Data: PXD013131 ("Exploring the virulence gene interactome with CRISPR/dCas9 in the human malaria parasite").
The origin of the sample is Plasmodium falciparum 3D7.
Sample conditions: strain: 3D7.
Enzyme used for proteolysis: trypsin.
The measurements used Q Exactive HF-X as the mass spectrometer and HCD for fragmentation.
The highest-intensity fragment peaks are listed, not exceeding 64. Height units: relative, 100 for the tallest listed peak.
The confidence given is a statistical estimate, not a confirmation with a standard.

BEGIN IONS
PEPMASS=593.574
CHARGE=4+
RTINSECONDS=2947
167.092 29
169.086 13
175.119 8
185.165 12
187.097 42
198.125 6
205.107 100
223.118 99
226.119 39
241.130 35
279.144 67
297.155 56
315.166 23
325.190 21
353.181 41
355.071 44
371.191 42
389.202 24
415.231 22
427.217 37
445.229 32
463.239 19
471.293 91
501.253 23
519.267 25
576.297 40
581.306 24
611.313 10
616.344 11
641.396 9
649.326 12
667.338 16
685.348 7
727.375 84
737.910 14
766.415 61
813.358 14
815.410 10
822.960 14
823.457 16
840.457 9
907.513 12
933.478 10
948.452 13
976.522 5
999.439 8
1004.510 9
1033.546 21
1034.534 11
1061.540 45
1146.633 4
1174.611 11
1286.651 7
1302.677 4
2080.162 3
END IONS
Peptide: KGQTPSQIGATLRDNYGIPQVK
Assignment confidence: 90%
PTMs: none; Monoisotopic mass: 2370.2656 Da; Matched intensity: 30%; Protein's organism: Plasmodium falciparum; Stretches of unproven order: K1-T4, P5-Q7, A10-R13, D14-Y16, G17-I18, P19-K22
Peak assignments: 297.155 is b3-17, 325.190 is internal-PQV, 415.231 is b4, 471.293 is y4, 581.306 is b6-18, 641.396 is y6, 727.375 is b7, 737.910 is y13^2, 766.415 is y14^2, 822.960 is y15^2, 823.457 is y15^2+i, 840.457 is b8, 1033.546 is y9